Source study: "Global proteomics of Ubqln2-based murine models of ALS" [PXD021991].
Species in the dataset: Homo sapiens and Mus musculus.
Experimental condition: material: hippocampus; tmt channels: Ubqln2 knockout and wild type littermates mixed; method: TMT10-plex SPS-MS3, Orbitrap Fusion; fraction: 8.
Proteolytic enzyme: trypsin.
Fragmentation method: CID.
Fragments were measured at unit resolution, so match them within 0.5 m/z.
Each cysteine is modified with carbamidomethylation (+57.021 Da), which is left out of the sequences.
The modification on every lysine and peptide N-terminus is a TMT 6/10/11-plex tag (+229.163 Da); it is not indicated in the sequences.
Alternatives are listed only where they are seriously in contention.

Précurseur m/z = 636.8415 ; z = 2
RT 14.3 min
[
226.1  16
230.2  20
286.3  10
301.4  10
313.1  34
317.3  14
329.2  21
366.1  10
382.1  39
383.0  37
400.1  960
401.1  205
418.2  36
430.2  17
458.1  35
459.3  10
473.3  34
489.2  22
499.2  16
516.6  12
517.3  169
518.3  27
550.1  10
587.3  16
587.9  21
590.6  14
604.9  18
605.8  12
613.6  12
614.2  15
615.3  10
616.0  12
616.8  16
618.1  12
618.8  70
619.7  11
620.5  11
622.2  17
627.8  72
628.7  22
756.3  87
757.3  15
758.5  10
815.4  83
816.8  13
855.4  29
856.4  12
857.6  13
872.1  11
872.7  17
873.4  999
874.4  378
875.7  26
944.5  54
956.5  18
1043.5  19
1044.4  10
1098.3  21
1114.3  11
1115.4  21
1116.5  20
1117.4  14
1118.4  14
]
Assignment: STVPGSDPQR - very high, 99%
PTMs: only the fixed ones; Calculated monoisotopic mass: 1271.6673 Da; Error: +0.9 ppm; Intensity explained: 75%; Cleavages seen: 3 of 9; Protein match: Mitochondrial protein C2orf69 homolog (Q9D9H8); Observed mass: 1271.668 Da
Fragment annotation:
- b7, 873.4
- y3, 400.1
- b7 13C, 874.4
- y3 13C, 401.1
- b3, 517.3
- y7, 756.3
- precursor-H2O^2+, 627.8
- y3-H2O, 382.1
- b2, 418.2
- b3 13C, 518.3
- a3, 489.2
- y7 13C, 757.3